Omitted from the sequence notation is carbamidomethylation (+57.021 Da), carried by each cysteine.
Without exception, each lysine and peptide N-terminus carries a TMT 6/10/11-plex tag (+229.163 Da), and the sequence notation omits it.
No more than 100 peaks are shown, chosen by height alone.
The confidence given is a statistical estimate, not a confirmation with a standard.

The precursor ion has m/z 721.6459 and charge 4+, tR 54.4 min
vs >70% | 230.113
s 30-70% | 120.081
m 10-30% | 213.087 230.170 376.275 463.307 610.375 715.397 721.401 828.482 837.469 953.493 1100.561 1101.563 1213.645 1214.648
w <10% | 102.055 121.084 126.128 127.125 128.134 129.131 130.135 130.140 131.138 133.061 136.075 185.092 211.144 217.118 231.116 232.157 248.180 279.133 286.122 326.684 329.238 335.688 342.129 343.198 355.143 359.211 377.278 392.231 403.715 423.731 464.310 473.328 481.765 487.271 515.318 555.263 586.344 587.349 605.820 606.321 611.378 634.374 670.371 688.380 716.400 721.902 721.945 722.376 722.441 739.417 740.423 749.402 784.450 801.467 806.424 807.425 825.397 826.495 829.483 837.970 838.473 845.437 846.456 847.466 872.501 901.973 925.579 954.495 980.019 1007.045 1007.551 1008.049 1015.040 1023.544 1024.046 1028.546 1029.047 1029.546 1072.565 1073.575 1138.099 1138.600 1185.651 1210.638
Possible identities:
#1 VWAEIPDEFKPMGSVEFSK [firm]
Mods: only the fixed ones | Monoisotopic mass: 2882.5497 Da | Precursor mass error: +1.7 ppm | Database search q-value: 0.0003 | Order taken from the database: A3-E4, P6-F9, P11-G13
What each peak is: 376.275 [y1], 463.307 [y2], 232.157 [y2^2], 610.375 [y3], 739.417 [y4], 1210.638 [y9], 605.820 [y9^2], 784.450 [y10^2], 1028.546 [y14^2], 329.238 [b1], 515.318 [b2], 715.397 [b4], 828.482 [b5], 837.469 [b10^2], 980.019 [b13^2], 1023.544 [b14^2], 286.122 [internal PMG], 342.129 [internal PDE], 634.374 [internal EFK], 749.402 [internal DEFK], 846.456 [internal PDEFK], 102.055 [immonium E], 120.081 [immonium F], 230.170 [whole tag], 126.128 [tag reporter], 127.125 [tag reporter], 128.134 [tag reporter], 129.131 [tag reporter], 130.135 [tag reporter], 130.140 [tag reporter], 131.138 [tag reporter], 121.084 [immonium F 13C], 377.278 [y1 13C], 464.310 [y2 13C], 606.321 [y9^2 13C], 611.378 [y3 13C], 716.400 [b4 13C], 740.423 [y4 13C], 829.483 [b5 13C], 837.970 [b10^2 13C], 838.473 [b10^2 13C2], 847.466 [internal PDEFK 13C], 1024.046 [b14^2 13C], 1029.047 [y14^2 13C], 1029.546 [y14^2 13C2]

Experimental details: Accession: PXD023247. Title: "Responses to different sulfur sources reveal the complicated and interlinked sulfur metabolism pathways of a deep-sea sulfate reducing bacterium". The sample originates from Oceanidesulfovibrio marinus. Recorded for this sample: run type: fraction series; strain: CS1; material: cells. The protease here was trypsin. For these measurements the instrument was Q Exactive Plus and fragmentation was done by HCD.